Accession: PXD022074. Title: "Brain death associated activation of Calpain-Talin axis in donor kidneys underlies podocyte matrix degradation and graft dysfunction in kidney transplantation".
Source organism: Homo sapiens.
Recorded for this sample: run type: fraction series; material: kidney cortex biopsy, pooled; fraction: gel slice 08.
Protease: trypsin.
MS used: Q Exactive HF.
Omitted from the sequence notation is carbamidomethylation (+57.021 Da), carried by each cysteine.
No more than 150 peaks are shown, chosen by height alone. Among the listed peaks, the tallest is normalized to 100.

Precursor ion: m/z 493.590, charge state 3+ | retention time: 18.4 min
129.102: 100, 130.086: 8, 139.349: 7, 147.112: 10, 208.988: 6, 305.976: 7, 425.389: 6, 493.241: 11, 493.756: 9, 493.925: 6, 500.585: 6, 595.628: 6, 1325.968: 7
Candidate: KKEFDINQQNSK
Conf.: 60%
Close rivals: another sequence or form - 40%
Measured neutral mass: 1477.748 Da
Marked peaks:
- y1 +K, 147.112
- b2(2+) +KK, 129.102
- y1-17, 130.086